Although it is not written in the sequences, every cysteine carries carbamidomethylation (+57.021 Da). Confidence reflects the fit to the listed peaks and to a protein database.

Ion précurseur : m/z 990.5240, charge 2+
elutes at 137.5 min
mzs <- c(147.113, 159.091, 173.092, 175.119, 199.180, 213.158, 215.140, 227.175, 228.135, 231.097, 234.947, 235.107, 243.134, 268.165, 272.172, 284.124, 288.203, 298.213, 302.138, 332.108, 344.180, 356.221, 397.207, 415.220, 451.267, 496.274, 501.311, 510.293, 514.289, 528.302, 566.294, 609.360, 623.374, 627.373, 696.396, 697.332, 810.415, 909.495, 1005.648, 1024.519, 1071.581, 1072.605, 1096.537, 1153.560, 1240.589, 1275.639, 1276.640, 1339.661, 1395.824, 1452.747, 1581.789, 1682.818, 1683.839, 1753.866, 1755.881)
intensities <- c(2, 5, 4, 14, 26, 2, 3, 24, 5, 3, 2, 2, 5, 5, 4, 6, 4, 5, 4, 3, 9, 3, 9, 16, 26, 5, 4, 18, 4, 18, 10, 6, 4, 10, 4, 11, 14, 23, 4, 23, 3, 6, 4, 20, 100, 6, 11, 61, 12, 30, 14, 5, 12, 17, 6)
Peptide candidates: {"LIATELVSEDVLMDYIR": "99%"}
Elemental formula: C88H146N20O29S
Theoretical neutral mass: 1979.0285 Da
Intensity explained: 78%
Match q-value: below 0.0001
Source protein: Uncharacterized protein (Bd3660, Q6MH93)
Protein positions: 105-121
Neutral mass: 1979.033 Da
Stretches of unproven order: none
Interpreted peaks: 175.12 -> y1 | 288.20 -> y2 | 451.27 -> y3 | 566.29 -> y4 | 697.33 -> y5 | 810.42 -> y6 | 909.50 -> y7 | 1024.52 -> y8 | 1153.56 -> y9 | 1240.59 -> y10 | 1339.66 -> y11 | 1452.75 -> y12 | 1581.79 -> y13 | 1682.82 -> y14 | 1753.87 -> y15 | 227.18 -> b2 | 298.21 -> b3 | 528.30 -> b5 | 510.29 -> b5-H2O | 623.37 -> b6-H2O | 199.18 -> a2 | 173.09 -> AT internal | 213.16 -> LV internal | 215.14 -> EL-CO internal | 231.10 -> TE internal | 243.13 -> EL internal | 332.11 -> SED internal | 344.18 -> TEL internal | 415.22 -> IATE internal

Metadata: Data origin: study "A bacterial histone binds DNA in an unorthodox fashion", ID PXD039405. Sample conditions: organism: Bdellovibrio bacteriovorus; material: cells; extract: whole cell extract; method: Q Exactive, HCD, 120 min gradient. The protease used was trypsin. MS/MS fragmentation: HCD.